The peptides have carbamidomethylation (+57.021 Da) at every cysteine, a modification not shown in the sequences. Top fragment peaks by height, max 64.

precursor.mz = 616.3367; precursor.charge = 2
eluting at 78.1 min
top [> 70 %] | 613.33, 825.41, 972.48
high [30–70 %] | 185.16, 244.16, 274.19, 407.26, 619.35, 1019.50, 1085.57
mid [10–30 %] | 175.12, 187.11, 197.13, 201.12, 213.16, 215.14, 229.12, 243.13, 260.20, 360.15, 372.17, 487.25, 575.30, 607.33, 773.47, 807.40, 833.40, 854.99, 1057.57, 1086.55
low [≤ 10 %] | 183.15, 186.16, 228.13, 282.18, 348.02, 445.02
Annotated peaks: 260.20 [y_2] | 407.26 [y_3] | 619.35 [y_5] | 243.13 [b_2] | 613.33 [b_5] | 825.41 [b_7] | 972.48 [b_8] | 1085.57 [b_9] | 807.40 [b_7-H2O] | 215.14 [a_2] | 1057.57 [a_9] | 607.33 [precursor-H2O++] | 185.16 [internal IV-CO] | 213.16 [internal IV]
What it could be:
1. EIVRDPDFLK (99%)
PTMs: none
Chemical formula: C56H90N14O17
Theoretical neutral mass: 1230.6608 Da
Precursor error: -1.6 ppm
Explained intensity: 60%
Bonds covered: 5 of 9
Protein match: Biotin carboxylase (accC2, O67449)
Protein positions: 424-433
Protein's organism: Aquifex aeolicus
Measured neutral mass: 1230.659 Da

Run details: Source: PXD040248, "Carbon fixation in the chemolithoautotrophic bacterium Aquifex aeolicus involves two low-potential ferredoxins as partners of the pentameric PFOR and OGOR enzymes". Taxon: Aquifex aeolicus. Proteins were subjected to digestion with trypsin. Peptides were fragmented with HCD and the spectra were recorded on Q Exactive.